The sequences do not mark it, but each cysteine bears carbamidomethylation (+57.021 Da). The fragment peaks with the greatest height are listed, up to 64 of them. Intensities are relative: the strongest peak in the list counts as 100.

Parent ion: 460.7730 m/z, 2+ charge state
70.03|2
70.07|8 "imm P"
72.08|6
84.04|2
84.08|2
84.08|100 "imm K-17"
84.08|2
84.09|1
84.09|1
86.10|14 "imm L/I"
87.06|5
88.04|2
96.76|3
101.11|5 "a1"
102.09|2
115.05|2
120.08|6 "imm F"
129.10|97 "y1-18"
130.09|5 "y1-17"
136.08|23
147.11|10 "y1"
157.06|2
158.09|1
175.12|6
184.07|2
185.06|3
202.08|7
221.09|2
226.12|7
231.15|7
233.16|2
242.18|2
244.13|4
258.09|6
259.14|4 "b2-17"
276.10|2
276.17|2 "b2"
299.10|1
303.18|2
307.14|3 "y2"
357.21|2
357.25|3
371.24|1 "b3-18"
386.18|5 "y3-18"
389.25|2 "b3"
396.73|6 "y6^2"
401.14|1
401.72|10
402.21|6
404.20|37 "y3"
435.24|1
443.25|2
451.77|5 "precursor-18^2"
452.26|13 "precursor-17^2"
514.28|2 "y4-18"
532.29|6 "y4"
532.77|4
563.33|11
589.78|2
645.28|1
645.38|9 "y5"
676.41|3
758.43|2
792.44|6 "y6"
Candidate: KFIKPCK
Probability: 99%
Chemical formula: C43H73N11O9S
Calculated mass: 919.5313 Da
Precursor mass error: +0.1 ppm
Intensity explained: 69%
Bonds covered: 6 of 6
Source protein: Uncharacterized protein (TRIADDRAFT_37214, B3RPD7)
Position in protein: 138-144
Observed mass: 919.531 Da
Residues whose order the peaks leave open: none

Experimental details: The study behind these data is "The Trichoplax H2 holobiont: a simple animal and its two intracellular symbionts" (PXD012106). The sample was prepared from Trichoplax sp. H2. Conditions of this sample: material: whole animals. The protein sample was treated with trypsin for digestion. How were the spectra acquired? On Q Exactive, using HCD.